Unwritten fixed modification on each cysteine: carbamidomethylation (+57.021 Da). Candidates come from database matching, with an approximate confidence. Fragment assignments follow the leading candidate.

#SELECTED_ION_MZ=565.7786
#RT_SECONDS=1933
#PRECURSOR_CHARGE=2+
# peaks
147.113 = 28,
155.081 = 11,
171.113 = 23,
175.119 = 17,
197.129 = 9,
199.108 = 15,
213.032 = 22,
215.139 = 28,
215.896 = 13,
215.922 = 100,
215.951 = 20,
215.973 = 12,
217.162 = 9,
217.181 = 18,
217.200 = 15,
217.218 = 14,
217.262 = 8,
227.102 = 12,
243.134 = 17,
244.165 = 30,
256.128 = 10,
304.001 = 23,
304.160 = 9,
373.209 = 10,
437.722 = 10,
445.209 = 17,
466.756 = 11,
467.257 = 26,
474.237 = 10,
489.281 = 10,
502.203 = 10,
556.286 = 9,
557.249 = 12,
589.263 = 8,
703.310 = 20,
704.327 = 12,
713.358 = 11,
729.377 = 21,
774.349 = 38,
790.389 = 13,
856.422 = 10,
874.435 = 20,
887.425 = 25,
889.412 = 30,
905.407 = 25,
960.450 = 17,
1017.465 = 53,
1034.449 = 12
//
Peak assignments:
147.11 → y1+
244.17 → y2+
373.21 → y3+
729.38 → y6+
889.41 → y7+
445.21 → y7++
960.45 → y8+
1017.47 → y9+
171.11 → b2+
Best match: IGACELNEPK
Certainty: 99%
Monoisotopic mass: 1129.5438 Da
Mass error: -1.0 ppm
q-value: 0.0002
Source protein: ATP-dependent RNA helicase DHX29 (DHX29, E1B9N7)
Protein's organism: Bos taurus
Order not fixed by the main ion series: E5-N7

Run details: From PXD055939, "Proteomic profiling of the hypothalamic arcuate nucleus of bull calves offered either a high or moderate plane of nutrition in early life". Biological source: Bos taurus. Experimental condition: material: hypothalamic arcuate nucleus. The sample was digested using trypsin. Measured on Q Exactive HF (HCD).